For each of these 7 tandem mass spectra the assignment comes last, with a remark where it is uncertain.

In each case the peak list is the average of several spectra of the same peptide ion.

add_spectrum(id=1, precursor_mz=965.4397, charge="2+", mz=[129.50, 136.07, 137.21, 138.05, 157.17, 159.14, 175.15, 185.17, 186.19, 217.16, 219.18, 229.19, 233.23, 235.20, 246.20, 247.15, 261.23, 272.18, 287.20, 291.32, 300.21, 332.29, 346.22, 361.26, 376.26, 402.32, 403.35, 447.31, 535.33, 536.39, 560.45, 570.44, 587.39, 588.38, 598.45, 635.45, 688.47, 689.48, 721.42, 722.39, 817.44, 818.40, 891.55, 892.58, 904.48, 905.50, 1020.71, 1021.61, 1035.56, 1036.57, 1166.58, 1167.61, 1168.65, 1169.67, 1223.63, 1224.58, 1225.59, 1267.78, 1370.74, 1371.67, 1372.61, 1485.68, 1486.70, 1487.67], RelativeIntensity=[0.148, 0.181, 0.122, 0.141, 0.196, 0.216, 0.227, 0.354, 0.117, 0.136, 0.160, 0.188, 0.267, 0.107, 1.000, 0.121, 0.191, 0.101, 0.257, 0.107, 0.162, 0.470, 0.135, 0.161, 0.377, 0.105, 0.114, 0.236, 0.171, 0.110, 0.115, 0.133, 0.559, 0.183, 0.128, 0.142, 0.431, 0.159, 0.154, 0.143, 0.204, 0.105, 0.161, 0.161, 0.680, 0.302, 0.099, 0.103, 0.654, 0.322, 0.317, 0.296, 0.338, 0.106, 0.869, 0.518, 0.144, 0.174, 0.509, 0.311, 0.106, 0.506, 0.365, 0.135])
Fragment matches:
  157.17 a2 or y1-H2O
  175.15 y1
  185.17 b2
  229.19 y2-NH3
  246.20 y2
  332.29 b3
  361.26 y3
  560.45 b5
  587.39 y5
  588.38 y5 13C
  688.47 y6
  817.44 y7
  818.40 y7 13C
  904.48 y8
  905.50 y8 13C
  1035.56 y9
  1036.57 y9 13C
  1166.58 y10
  1167.61 y10 13C
  1223.63 y11
  1224.58 y11 13C
  1370.74 y12
  1371.67 y12 13C
  1485.68 y13
  1486.70 y13 13C
Sequences that fit:
#1 LAFLDFGMMSETPEDAR (99%)
Formula: C84H128N20O28S2 | Theoretical neutral mass: 1928.8648 Da | Bond coverage: 14 of 16

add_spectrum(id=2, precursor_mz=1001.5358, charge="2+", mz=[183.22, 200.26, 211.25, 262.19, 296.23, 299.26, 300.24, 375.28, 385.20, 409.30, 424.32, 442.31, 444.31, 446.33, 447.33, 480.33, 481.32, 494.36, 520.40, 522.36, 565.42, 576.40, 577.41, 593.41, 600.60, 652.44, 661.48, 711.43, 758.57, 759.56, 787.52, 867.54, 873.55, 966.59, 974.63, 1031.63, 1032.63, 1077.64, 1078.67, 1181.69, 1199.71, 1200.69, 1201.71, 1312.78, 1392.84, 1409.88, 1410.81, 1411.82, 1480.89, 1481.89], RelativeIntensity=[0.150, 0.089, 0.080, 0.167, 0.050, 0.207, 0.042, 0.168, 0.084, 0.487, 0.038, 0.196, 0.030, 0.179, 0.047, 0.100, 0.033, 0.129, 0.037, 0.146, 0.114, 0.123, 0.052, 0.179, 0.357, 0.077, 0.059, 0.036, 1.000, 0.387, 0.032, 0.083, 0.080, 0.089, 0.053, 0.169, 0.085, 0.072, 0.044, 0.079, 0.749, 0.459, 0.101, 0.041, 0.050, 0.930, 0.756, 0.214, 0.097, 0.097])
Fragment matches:
  409.30 b3
  494.36 a4
  522.36 b4
  565.42 a5
  576.40 b5-NH3
  577.41 b5-NH3 13C
  593.41 b5
  600.60 y13++
  661.48 y7
  758.57 y8
  759.56 y8 13C
  873.55 y9
  974.63 y10
  1031.63 y11
  1032.63 y11 13C
  1181.69 y13-H2O
  1199.71 y13
  1200.69 y13 13C
  1312.78 y14
  1392.84 y15-NH3
  1409.88 y15
  1410.81 y15 13C
  1480.89 y16
  1481.89 y16 13C
Sequences that fit:
#1 FFNLAPLPAGTDPATGVVSK (99%)
Formula: C93H144N22O27 | Theoretical neutral mass: 2001.0571 Da | Bond coverage: 10 of 19

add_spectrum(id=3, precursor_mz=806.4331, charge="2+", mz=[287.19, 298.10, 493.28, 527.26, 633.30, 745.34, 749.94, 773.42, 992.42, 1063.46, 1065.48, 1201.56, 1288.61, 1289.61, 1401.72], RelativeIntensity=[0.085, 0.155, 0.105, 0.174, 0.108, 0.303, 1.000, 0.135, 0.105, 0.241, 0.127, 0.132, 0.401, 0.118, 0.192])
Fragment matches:
  745.34 y7
  749.94 y14++
  1201.56 y11
  1288.61 y12
  1289.61 y12 13C
  1401.72 y13
Sequences that fit:
#1 IPLSN[Deamidated]NQVIEEGLGK (45%)
#2 IPLSNN[Deamidated]QVIEEGLGK (30%)
#3 IPLSNNQ[Deamidated]VIEEGLGK (15%)
These differ only in where the modification sits.

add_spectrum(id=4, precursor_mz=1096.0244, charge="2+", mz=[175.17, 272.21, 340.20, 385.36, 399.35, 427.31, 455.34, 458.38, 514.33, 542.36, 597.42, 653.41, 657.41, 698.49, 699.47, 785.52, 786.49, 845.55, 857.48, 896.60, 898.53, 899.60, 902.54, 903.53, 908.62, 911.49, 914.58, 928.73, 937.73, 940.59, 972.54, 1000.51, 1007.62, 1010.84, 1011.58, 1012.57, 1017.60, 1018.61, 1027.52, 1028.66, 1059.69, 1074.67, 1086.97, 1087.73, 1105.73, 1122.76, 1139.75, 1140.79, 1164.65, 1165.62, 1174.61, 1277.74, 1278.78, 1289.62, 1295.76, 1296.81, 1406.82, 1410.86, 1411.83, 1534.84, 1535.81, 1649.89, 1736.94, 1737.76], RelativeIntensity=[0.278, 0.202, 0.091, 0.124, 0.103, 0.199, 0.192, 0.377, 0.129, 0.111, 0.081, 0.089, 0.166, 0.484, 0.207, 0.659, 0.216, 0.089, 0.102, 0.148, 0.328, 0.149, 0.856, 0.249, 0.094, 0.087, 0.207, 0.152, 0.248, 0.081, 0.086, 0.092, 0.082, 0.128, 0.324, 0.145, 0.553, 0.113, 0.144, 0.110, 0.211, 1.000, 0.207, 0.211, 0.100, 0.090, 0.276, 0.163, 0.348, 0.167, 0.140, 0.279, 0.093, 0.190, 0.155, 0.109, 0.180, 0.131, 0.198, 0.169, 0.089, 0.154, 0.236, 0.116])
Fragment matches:
  175.17 y1
  427.31 a4
  455.34 b4
  458.38 y4
  514.33 a5
  542.36 b5
  657.41 b6
  785.52 b7
  786.49 b7 13C
  845.55 y8
  896.60 b8-H2O
  902.54 y9
  903.53 y9 13C
  914.58 b8
  937.73 y17++
  1000.51 y10-NH3
  1017.60 y10
  1018.61 y10 13C
  1027.52 b9
  1028.66 b9 13C
  1086.97 precursor-H2O++
  1164.65 y11
  1165.62 y11 13C
  1174.61 b10
  1277.74 y12
  1278.78 y12 13C
  1289.62 b11
  1406.82 y13
  1534.84 y14
  1535.81 y14 13C
  1649.89 y15
  1736.94 y16
  1737.76 y16 13C
Sequences that fit:
#1 GLFHSDQELFN[Deamidated]GGSQDALVR (99%)
Formula: C95H143N27O33 | Theoretical neutral mass: 2190.0342 Da | Bond coverage: 12 of 19

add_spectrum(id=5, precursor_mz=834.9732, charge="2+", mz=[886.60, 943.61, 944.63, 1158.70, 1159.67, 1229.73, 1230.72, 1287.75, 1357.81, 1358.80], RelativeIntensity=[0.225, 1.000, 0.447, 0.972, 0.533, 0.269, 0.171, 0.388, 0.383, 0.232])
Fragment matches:
  886.60 y9
  943.61 y10
  944.63 y10 13C
  1158.70 y13
  1159.67 y13 13C
  1229.73 y14
  1230.72 y14 13C
  1357.81 y16
  1358.80 y16 13C
Sequences that fit:
#1 IVVAGAGSAGIGVVNAASR (90%)
Formula: C71H125N23O23 | Theoretical neutral mass: 1667.9319 Da | Bond coverage: 5 of 18

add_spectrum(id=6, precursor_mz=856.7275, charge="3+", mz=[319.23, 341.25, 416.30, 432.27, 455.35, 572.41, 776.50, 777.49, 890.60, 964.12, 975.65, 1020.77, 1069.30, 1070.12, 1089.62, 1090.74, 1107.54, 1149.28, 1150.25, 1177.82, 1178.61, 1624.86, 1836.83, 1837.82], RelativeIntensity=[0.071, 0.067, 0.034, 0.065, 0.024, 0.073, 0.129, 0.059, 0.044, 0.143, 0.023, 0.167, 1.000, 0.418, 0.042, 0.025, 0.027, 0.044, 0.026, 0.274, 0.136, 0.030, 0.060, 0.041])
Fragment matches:
  416.30 y4
  432.27 b4
  455.35 y5-H2O
  572.41 y6
  776.50 y8
  777.49 y8 13C
  1020.77 y19++
  1069.30 y20++
  1089.62 y11
  1090.74 y11 13C
  1149.28 y21++
  1177.82 y22++
Sequences that fit:
#1 ITGC[Carbamidomethyl]PN[Deamidated]GC[Carbamidomethyl]ARPYMAELGFVGDGPK (90%)
Formula: C110H170N30O35S3 | Theoretical neutral mass: 2567.1607 Da | Bond coverage: 8 of 23 | Protein's organism: Zea mays

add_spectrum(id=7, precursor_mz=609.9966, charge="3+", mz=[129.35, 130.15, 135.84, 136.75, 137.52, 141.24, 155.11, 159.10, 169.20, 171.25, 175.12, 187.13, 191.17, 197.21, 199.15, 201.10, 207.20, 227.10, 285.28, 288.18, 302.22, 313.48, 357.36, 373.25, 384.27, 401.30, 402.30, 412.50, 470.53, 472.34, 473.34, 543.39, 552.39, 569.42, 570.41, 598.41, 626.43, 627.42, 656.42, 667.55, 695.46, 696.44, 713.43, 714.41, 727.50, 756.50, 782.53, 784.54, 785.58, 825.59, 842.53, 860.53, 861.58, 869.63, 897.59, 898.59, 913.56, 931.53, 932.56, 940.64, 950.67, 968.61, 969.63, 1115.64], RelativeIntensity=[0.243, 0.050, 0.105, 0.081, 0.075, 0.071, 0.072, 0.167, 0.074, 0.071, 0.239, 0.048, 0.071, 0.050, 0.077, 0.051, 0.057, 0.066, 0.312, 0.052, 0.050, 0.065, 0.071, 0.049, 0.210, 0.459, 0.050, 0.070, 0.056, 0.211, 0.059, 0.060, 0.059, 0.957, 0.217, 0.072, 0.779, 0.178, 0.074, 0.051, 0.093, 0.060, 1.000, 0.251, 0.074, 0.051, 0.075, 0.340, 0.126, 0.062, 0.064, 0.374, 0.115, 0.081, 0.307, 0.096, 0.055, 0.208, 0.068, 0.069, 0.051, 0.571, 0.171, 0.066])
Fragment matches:
  159.10 Imm-W
  175.12 y1
  285.28 y5++
  384.27 y3-NH3
  401.30 y3
  402.30 y3 13C
  412.50 b4
  472.34 y4
  473.34 y4 13C
  552.39 y5-NH3
  569.42 y5
  570.41 y5 13C
  598.41 b5
  626.43 y6
  627.42 y6 13C
  695.46 b6-H2O or y7-H2O
  713.43 y7 or b6
  784.54 b7
  785.58 b7 13C
  860.53 y8
  861.58 y8 13C
  869.63 a8
  897.59 b8
  898.59 b8 13C
  913.56 y9-H2O
  931.53 y9
  932.56 y9 13C
  950.67 b9-H2O
  968.61 b9
  969.63 b9 13C
Sequences that fit:
#1 KLGLWDALAFSGPAPER (99%)
Formula: C85H130N22O23 | Theoretical neutral mass: 1826.9679 Da | Bond coverage: 10 of 16

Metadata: The sample was sourced from Zea mays. The fragments were produced by HCD. Low-resolution MS/MS; allow 0.5 m/z on fragment masses.